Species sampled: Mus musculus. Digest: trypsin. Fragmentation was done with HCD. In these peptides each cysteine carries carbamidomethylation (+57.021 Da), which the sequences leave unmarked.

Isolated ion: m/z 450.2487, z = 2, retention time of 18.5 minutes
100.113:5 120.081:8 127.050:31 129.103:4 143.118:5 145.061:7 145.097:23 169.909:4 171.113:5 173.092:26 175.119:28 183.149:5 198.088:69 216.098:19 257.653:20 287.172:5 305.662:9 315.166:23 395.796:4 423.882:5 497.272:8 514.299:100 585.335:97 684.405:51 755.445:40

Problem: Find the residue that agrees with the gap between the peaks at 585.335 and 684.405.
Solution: Between the peaks lies a gap of 99.070, matching valine (V), for which the residue mass is 99.068.

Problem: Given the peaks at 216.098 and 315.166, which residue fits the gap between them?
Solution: The residue matching the gap of 99.068 is valine (V), residue mass 99.068.

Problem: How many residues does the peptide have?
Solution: Residue count: 8.

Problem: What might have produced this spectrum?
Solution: (carb)-TAVAPIER, 0.90

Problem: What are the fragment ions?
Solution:
internal AV-CO	143.118
b1	145.061
internal AV	171.113
y1	175.119
b2-H2O	198.088
b2	216.098
y4(2+)	257.653
a3	287.172
b3	315.166
y4-NH3	497.272
y4	514.299
y5	585.335
y6	684.405
y7	755.445

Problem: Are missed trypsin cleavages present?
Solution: Zero.

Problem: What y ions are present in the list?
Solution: y1, y4, y5, y6 and y7.